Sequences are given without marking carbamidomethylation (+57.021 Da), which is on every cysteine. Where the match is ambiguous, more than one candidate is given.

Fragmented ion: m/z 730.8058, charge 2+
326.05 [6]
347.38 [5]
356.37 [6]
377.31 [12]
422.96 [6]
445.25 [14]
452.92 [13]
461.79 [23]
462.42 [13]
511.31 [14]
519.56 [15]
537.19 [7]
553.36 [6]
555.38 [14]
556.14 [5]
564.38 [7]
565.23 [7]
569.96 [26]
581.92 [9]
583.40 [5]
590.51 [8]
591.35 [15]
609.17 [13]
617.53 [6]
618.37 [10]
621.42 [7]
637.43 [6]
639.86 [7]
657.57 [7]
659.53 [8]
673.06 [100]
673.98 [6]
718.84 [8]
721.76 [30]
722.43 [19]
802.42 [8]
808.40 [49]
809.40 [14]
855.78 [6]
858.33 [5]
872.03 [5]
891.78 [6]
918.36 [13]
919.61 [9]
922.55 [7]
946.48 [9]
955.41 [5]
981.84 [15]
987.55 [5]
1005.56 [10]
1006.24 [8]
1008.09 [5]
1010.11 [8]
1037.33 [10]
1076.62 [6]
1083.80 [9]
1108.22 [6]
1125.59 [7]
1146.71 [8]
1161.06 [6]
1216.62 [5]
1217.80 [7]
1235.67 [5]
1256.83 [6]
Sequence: (-17.03)-QLTDNPEHSAS(+79.97)AK
Posterior probability: 80%
Runners-up: (-17.03)-QLTDNPEHS(+79.97)ASAK [20%]
Assignments, taking the likeliest candidate:
y7-H3PO4++ 356.37
y5-H3PO4 445.25
y9-H3PO4++ 461.79
y10-H3PO4++ 519.56
b5-H2O 537.19
b5 555.38
y11-H3PO4++ 569.96
b12-H3PO4++ 609.17
parent-H2O++ 721.76
y8-H3PO4 808.40
b8 918.36
y9-H3PO4 922.55
b9-H2O 987.55
b9 1005.56
b10 1076.62
b12-H3PO4 1216.62

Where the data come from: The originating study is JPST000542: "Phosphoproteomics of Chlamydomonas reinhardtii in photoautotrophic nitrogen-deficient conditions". Protein digestion was performed with trypsin. Note that the instrument was LTQ Orbitrap. MS2 resolution: low (0.5 m/z tolerance).